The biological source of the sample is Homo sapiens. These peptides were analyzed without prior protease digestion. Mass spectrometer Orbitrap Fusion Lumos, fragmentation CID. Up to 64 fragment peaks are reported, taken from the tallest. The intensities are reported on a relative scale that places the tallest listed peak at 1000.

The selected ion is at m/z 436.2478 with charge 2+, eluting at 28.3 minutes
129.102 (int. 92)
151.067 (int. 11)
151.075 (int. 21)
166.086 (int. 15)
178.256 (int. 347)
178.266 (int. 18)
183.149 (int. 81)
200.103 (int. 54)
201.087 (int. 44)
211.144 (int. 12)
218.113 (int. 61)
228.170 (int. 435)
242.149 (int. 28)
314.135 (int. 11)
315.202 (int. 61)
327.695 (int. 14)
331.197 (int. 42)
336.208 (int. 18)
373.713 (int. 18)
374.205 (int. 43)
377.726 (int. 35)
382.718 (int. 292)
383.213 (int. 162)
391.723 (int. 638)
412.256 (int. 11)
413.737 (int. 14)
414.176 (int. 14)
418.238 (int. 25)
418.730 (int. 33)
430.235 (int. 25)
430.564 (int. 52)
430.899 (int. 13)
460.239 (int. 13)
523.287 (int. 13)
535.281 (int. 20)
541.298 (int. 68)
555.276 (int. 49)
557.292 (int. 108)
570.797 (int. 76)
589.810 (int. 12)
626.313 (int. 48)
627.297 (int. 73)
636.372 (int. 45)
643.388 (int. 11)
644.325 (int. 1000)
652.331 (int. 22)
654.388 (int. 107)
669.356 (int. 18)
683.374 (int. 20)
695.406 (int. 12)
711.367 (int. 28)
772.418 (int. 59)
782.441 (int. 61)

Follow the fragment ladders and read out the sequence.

In neutral form, the 2+ precursor at m/z 436.2478 has a mass of 870.481 Da.

In the y series, reading runs from the C-terminus and begins at water plus a proton (19.018):
y2 218.113: +199.095 = tentatively A + Q, order unknown
y3 331.197: +113.084 = L/I
y4 460.239: +129.042 = E
y5 557.292: +97.053 = P
y6 644.325: +87.033 = S
y7 772.418: +128.093 = K
Delta mass, final y ion to intact peptide (MH+): 99.07 = V

Stepping through the b ions from the N-terminus, beginning from a proton (1.007):
b2 228.170: +227.163 = tentatively K + V, order unknown
b3 315.202: +87.032 = S
b4 412.256: +97.054 = P
b5 541.298: +129.042 = E
b6 654.388: +113.090 = L/I
b7 782.441: +128.053 = Q
End of the b ladder to MH+ - H2O: 71.04 = A

The peptide VKSPELQA is the match, with a theoretical mass of 870.481 Da. Telling L from I takes more than these masses.

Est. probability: 0.99
Explained peaks:
218.113 y2
331.197 y3
460.239 y4
557.292 y5
644.325 y6
772.418 y7
228.170 b2
315.202 b3
412.256 b4
541.298 b5
654.388 b6
327.695 b6(2+)
782.441 b7
391.723 b7(2+)
200.103 y2-18
201.087 y2-17
626.313 y6-18
627.297 y6-17
211.144 b2-17
523.287 b5-18
636.372 b6-18
382.718 b7-18(2+)
383.213 b7-17(2+)
242.149 internal LQ
314.135 internal SPE